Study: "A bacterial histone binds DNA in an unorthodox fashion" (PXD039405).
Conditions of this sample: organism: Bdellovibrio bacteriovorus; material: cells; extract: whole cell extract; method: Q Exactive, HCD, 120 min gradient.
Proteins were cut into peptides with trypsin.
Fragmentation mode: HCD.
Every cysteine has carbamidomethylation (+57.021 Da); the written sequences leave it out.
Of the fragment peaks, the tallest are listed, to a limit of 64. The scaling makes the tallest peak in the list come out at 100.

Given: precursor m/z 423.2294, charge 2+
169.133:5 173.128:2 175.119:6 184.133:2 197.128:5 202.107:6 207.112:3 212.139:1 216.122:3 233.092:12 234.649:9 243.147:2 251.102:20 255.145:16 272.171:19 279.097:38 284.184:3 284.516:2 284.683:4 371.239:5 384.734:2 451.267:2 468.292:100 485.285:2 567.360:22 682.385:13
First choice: YDVPVPR [secure]
PTMs: none
Intensity explained: 86%
Cleavages seen: 6 of 6
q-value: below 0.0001
Source protein: Coproporphyrinogen-III oxidase (B9G79_02220, A0A1Z3N4Q5)
Position in protein: 9-15
Species: Bdellovibrio bacteriovorus
Fragment ions: 175.119 (y1 +R); 272.171 (y2 +P); 371.239 (y3 +V); 468.292 (y4 +P); 234.649 (y4++); 567.360 (y5 +V); 284.184 (y5++); 682.385 (y6 +D); 279.097 (b2 +YD); 255.145 (y2-NH3); 451.267 (y4-NH3); 251.102 (a2); 169.133 (int VP-CO); 197.128 (int VP)